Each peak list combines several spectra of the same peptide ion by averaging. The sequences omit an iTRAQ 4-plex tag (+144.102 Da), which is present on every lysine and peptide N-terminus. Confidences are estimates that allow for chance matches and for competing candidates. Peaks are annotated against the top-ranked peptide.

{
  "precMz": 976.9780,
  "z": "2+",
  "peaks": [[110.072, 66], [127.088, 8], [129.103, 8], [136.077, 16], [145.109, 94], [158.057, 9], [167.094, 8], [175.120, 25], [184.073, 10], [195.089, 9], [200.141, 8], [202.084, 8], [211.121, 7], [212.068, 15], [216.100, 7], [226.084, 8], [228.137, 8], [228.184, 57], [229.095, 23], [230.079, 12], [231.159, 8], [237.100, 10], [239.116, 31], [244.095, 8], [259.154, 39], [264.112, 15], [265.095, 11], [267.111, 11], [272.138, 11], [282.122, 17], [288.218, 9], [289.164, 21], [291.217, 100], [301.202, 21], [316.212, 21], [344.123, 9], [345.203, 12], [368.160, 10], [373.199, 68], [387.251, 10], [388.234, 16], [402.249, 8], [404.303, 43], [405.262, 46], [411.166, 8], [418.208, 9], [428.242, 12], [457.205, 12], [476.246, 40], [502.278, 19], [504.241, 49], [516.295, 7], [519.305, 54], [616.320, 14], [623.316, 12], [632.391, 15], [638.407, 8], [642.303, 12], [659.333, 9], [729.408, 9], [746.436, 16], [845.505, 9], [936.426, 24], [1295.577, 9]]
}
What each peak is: {"y1 +K": 291.217, "y2 +N": 405.262, "y3 +N": 519.305, "y4 +I": 632.391, "y5 +N": 746.436, "y6 +V": 845.505, "b1 +N": 259.154, "b2 +N": 373.199, "b3 +M": 504.241, "y2-H2O": 387.251, "y2-NH3": 388.234, "y3-NH3": 502.278, "y5-NH3": 729.408, "a1": 231.159, "a2": 345.203, "a3": 476.246, "int(NND)": 344.123, "tag ion": 145.109}
Best match: NNMFNNNDVNINNK - confident
Modifications: only the fixed ones
Elemental formula: C75[13C]6H129N25[15N]2O27S
Explained intensity: 47%

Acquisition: Sample organism: Plasmodium falciparum. Fragmentation mode: HCD.